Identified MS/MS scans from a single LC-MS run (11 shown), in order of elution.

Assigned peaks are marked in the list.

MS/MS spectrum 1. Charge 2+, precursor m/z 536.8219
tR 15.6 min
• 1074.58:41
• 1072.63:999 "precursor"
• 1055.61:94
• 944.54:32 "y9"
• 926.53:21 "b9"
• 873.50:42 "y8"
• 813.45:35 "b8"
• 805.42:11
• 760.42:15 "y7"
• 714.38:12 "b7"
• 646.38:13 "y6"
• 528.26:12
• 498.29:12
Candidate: KALNTEGVLK, probability 0.90
Modifications: none; Monoisotopic mass: 1071.6288 Da

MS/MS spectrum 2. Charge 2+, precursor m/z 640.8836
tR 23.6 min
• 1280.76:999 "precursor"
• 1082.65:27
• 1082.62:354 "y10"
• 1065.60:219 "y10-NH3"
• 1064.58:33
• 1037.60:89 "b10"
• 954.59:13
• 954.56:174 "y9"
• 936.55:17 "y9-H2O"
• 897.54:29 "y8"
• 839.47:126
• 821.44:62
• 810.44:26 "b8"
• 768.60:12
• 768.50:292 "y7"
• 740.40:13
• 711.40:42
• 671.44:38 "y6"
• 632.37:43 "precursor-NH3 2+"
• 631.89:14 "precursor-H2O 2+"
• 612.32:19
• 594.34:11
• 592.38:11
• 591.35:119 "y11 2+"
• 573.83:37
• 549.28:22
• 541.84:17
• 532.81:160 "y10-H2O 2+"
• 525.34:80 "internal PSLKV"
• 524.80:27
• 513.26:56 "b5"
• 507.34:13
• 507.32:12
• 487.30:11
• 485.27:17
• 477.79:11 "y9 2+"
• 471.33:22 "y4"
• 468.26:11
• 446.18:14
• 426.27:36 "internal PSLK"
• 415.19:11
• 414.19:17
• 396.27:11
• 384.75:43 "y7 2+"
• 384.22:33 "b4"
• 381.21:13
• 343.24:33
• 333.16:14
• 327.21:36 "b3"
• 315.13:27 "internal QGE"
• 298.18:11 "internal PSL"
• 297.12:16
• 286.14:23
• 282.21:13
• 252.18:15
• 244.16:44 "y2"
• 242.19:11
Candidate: VVQGEPSLKVPK, probability 0.99
Modifications: none; Monoisotopic mass: 1279.7500 Da

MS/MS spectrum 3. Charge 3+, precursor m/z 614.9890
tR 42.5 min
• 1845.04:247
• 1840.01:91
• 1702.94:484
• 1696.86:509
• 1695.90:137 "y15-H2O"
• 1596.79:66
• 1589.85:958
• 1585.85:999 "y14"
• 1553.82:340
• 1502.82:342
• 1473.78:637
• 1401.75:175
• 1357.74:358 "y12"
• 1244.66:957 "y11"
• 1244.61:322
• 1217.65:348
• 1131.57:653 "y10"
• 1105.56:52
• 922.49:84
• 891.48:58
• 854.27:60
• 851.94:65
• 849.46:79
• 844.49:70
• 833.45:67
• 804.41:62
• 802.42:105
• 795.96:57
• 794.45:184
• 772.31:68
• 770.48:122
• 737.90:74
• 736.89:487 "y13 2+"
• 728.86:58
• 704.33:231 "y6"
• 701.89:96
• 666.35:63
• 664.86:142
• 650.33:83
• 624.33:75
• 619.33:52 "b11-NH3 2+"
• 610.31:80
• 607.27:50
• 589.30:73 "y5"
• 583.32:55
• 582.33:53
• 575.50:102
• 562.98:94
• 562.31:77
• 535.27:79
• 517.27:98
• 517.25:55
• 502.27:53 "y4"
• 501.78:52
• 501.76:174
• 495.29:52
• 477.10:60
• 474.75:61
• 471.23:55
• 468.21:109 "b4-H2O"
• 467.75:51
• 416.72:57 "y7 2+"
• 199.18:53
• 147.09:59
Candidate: EQIDIIEGIKDSQAQR, probability 0.99
Modifications: none; Monoisotopic mass: 1841.9483 Da

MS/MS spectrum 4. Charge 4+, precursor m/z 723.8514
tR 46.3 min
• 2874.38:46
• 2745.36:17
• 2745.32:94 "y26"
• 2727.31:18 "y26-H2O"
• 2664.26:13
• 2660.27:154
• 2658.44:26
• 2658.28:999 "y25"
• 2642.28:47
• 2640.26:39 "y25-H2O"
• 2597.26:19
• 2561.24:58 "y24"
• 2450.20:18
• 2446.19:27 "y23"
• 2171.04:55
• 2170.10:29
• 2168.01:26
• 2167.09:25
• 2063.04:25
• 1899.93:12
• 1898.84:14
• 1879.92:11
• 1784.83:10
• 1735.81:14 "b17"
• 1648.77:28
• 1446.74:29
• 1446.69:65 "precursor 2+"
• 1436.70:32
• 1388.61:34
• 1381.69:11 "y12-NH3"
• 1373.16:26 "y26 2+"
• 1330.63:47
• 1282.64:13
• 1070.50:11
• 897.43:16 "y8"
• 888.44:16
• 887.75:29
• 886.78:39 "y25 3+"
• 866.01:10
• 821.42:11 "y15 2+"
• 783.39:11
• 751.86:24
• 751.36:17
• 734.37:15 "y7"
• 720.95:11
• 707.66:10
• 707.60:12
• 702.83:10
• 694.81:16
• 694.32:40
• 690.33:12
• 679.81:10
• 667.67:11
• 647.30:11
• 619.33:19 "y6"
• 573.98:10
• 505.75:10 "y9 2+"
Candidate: FSPDGNRFATASADGQIFIYDGKTGEK, probability 0.90
Modifications: none; Monoisotopic mass: 2891.3726 Da

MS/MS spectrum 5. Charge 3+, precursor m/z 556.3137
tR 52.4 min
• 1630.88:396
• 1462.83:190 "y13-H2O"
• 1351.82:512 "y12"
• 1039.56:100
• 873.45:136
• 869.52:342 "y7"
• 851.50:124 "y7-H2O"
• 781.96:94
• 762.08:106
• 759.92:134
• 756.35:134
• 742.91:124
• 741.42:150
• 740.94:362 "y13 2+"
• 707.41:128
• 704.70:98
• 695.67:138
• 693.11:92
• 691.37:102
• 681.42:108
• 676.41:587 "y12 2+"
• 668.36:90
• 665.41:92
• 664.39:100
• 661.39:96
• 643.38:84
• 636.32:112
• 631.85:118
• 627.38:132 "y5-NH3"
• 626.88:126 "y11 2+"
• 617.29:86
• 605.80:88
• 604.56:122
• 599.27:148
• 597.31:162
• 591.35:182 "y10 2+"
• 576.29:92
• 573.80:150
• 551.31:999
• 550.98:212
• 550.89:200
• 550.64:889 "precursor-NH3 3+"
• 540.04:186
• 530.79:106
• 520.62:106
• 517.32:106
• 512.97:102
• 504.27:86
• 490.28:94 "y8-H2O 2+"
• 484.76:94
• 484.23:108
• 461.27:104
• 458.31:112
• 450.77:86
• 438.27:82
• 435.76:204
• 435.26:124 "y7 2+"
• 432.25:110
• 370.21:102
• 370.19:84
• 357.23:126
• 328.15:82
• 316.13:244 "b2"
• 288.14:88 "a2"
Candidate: WEVAALQPQLRIDK, probability 0.90
Modifications: none; Monoisotopic mass: 1665.9202 Da

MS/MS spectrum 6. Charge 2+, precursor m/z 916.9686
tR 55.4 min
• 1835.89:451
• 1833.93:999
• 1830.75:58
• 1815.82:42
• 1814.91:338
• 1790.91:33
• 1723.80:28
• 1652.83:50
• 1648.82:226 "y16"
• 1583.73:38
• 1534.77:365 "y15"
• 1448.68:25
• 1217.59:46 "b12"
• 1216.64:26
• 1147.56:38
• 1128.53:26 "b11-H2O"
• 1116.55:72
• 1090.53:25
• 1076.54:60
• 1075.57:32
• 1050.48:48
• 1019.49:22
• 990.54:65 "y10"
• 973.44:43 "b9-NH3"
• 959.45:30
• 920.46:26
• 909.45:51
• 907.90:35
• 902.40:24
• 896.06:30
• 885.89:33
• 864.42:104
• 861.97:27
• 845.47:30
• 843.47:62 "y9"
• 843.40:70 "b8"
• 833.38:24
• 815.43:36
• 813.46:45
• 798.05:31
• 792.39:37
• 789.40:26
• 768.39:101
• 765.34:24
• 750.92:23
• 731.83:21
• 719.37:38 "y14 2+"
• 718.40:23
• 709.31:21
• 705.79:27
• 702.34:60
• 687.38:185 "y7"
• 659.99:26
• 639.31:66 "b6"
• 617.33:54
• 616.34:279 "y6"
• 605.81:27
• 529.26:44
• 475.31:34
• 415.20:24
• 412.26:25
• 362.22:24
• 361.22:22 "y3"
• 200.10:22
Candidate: AINPENGFFGVAPGTSVR, probability 0.99
Modifications: none; Monoisotopic mass: 1831.9217 Da

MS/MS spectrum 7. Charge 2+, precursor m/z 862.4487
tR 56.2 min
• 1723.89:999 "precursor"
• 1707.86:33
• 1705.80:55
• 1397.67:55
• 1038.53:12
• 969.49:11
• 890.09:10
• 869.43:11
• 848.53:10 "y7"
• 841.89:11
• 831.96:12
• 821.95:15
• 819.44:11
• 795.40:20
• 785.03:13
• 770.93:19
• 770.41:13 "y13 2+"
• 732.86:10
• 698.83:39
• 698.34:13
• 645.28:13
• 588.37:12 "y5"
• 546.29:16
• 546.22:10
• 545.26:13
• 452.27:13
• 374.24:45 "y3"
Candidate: SPTSQEVM[+15.9949]FLTIQVK, probability 0.90
Modifications: oxidation on M8; Monoisotopic mass: 1722.8862 Da

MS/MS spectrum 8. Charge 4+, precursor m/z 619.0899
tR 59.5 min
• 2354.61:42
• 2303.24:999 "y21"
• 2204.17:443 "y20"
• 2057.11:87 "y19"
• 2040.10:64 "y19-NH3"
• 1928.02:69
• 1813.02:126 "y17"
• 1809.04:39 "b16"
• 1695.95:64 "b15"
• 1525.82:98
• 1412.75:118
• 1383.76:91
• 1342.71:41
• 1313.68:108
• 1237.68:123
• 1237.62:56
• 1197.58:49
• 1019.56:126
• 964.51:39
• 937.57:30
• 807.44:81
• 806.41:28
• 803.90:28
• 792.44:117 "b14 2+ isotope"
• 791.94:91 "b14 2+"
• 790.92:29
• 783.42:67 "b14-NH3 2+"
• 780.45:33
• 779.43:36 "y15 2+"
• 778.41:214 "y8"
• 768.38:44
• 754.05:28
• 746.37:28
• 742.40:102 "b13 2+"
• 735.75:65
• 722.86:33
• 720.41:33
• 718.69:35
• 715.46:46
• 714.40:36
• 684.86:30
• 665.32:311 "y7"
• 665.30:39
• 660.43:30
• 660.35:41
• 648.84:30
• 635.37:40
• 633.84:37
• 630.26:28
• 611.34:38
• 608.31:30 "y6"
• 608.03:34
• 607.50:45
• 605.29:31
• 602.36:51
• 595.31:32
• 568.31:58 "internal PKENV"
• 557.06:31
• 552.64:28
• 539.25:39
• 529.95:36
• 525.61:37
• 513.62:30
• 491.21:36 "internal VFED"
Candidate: GIVFEDVRVPKENVLIGEGAGFK, probability 0.90
Modifications: none; Monoisotopic mass: 2472.3377 Da

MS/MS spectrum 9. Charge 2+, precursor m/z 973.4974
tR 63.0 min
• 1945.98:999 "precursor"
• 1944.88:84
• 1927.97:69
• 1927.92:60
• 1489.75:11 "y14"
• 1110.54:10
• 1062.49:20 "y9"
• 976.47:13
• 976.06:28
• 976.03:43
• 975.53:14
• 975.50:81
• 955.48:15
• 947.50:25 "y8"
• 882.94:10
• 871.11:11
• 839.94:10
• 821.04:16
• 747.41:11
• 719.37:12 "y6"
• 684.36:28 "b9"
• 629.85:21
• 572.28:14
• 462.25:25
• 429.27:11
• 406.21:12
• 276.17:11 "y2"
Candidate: GAGASLGGLSIDDINLSETR, probability 0.90
Modifications: none; Monoisotopic mass: 1944.9752 Da

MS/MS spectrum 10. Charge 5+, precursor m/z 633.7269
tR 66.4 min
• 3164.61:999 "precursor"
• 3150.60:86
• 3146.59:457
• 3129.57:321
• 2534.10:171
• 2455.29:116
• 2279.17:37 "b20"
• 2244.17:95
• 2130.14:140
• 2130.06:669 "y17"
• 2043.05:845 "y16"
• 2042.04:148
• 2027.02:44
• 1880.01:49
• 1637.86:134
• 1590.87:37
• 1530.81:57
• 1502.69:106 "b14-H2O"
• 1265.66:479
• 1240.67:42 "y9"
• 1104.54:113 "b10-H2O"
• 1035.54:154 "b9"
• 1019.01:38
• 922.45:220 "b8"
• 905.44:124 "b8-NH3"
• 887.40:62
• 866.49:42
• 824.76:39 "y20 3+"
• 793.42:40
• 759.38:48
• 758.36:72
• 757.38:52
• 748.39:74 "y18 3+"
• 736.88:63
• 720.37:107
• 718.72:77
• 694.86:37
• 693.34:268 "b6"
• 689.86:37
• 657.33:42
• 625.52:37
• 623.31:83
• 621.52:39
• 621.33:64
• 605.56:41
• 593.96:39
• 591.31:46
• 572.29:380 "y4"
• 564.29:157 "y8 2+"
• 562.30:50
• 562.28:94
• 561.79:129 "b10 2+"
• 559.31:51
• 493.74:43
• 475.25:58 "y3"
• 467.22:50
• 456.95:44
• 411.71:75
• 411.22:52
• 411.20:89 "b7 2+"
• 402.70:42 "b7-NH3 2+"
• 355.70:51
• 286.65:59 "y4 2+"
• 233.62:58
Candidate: GHRDVQQTLSPGDELYKIIQQWPHYR, probability 0.90
Modifications: none; Monoisotopic mass: 3163.5952 Da

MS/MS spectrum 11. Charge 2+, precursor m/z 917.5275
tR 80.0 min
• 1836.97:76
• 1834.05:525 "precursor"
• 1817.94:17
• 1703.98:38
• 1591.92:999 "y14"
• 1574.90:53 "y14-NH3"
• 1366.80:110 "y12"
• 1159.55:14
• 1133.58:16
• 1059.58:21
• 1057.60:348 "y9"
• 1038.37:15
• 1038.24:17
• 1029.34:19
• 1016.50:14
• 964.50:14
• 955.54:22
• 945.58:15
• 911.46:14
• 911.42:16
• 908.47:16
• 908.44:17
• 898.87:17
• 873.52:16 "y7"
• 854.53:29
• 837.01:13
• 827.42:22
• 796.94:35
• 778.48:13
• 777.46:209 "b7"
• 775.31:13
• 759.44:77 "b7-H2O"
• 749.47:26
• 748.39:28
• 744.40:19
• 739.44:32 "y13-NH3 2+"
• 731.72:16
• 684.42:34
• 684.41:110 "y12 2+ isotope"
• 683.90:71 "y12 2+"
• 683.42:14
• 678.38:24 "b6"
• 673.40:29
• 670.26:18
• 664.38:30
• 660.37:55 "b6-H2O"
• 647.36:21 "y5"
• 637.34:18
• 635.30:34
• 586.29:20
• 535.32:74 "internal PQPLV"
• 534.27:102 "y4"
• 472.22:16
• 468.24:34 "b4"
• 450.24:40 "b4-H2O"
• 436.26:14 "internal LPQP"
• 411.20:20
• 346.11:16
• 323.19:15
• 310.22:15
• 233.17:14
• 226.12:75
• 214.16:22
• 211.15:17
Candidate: ELPQPLVPSLLLPDFR, probability 0.90
Modifications: none; Monoisotopic mass: 1833.0400 Da

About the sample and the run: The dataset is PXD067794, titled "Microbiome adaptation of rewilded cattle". The specimen is from Bos taurus. Conditions of this sample: material: feces; setting: rewilded free-ranging herd, forest and coastal foraging; extract: microbial cell protein, in-gel tryptic digest. Enzyme: trypsin. Measurements were performed with timsTOF Pro as the instrument.